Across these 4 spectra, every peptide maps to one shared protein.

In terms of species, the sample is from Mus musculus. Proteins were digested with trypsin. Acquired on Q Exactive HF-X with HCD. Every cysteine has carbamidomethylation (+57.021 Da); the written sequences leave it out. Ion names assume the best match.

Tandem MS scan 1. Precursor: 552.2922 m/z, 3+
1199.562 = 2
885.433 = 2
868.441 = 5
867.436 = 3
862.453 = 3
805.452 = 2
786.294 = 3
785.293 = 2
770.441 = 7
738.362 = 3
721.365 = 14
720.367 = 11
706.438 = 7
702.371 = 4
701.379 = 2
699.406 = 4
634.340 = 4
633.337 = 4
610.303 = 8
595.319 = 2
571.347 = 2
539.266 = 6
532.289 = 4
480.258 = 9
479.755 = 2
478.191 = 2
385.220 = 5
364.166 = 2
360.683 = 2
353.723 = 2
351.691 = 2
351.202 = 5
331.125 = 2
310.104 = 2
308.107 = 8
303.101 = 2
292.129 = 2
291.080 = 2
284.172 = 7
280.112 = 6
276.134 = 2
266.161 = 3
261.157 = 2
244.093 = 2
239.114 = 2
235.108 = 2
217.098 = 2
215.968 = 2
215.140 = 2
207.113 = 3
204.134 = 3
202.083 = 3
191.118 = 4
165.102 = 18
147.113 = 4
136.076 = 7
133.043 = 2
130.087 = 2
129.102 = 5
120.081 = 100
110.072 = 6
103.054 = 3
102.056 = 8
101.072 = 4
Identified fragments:
  147.113 y1
  204.134 y2
  351.202 y3
  539.266 y5
  610.303 y6
  738.362 y7
  885.433 y8
  571.347 b5
  699.406 b6
  770.441 b7
  129.102 y1-H2O
  130.087 y1-NH3
  215.140 internal-LT
  276.134 internal-FQ
  101.072 immonium Q
  102.056 immonium E
  120.081 immonium F
Peptide matches:
1. KLTVEQAFQAGMFGK, very high, 99%
Looks chimeric with: FCFSNEFSTFTHK, charge 3, m/z 551.25; its peaks: y2 284.172, b2 308.107, y3 385.220, y4 532.289, y5 633.337, y6 720.367, b6 785.293, y7 867.436

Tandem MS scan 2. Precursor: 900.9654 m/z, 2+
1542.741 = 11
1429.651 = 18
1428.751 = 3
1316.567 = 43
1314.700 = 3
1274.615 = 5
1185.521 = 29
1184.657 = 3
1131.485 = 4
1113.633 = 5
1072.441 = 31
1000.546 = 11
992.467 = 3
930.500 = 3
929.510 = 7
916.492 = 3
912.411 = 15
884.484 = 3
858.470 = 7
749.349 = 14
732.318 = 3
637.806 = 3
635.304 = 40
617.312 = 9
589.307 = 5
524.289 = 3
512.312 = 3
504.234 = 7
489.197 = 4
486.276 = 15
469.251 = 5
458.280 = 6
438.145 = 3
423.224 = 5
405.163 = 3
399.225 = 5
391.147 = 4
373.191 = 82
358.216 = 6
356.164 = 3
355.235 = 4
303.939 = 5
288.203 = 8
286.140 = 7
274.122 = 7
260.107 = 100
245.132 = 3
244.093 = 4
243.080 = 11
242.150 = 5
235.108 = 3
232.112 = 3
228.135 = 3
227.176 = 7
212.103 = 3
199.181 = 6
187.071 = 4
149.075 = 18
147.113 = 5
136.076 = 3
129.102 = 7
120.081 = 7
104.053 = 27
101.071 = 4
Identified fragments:
  288.203 y2
  858.470 y8
  929.510 y9
  1000.546 y10
  1113.633 y11
  1184.657 y12
  1428.751 y14
  274.122 b2
  373.191 b3
Peptide matches:
1. LCVDEAIAAGLVGEDLR, very high, 99%
Looks chimeric with: MQLIMLCYNPDFEK, charge 2, m/z 901.42; its peaks: y1 147.113, b2 260.107, y3 423.224, b4 486.276, b5 617.312, y5 635.304, y6 749.349, y7 912.411, y8 1072.441, y9 1185.521, y10 1316.567, y11 1429.651, y12 1542.741

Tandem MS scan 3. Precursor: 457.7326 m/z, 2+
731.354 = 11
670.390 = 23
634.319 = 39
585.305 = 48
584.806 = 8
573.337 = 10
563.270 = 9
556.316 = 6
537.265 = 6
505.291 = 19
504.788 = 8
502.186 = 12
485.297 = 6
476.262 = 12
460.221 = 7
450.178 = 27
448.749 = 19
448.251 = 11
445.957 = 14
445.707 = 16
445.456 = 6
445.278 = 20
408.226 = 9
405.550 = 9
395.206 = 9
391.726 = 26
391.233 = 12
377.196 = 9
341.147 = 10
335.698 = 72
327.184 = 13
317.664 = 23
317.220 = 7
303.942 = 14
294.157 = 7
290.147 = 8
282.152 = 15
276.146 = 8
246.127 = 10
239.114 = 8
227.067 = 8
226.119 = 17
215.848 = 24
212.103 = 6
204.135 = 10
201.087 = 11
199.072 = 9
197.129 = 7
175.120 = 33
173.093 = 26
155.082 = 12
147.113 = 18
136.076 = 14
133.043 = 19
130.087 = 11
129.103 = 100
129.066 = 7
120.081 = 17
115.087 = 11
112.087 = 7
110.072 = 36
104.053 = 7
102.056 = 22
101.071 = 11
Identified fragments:
  147.113 y1
  204.135 y2
  317.220 y3
  445.278 y5
  573.337 y6
  670.390 y7
  335.698 y7^2
  129.103 y1-H2O
  130.087 y1-NH3
  556.316 y6-NH3
  327.184 y7-NH3^2
  227.067 b2-H2O
  102.056 a1
  341.147 internal-DPQ
  101.071 immonium Q
Peptide matches:
1. EDPQGALGK, very high, 99%
Looks chimeric with: GVHTVKNPENFK, charge 3, m/z 457.25; its peaks: b3 294.157, b4 395.206, y3 408.226, y4 537.265, y5 634.319

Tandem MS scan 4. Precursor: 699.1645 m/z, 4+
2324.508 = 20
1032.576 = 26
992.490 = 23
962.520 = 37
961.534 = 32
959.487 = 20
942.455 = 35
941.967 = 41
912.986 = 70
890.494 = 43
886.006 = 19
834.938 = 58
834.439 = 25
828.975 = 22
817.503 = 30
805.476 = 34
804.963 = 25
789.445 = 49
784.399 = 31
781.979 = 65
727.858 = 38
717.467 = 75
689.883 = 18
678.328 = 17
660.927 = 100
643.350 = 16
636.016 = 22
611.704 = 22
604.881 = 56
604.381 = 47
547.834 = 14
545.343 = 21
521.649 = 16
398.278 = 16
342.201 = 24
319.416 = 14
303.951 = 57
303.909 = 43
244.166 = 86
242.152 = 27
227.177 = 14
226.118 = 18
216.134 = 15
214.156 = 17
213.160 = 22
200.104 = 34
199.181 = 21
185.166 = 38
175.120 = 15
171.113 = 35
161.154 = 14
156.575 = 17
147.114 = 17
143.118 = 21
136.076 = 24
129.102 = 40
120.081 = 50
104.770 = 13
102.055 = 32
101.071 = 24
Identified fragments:
  147.114 y1
  244.166 y2
  789.445 y7
  890.494 y8
  961.534 y9
  1032.576 y10
  216.134 b2
  547.834 b11^2
  604.381 b12^2
  660.927 b13^2
  717.467 b14^2
  781.979 b15^2
  521.649 b15^3
  817.503 b16^2
  545.343 b16^3
  611.704 b18^3
  129.102 y1-H2O
  342.201 internal-IID
  101.071 immonium Q
  102.055 immonium E
  120.081 immonium F
  604.881 b12^2+i
Peptide matches:
1. SKGLLRPGTALILLEAQAATGFIIDPK, very high, 99%

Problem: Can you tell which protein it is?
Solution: Epiplakin (Eppk1, Q8R0W0).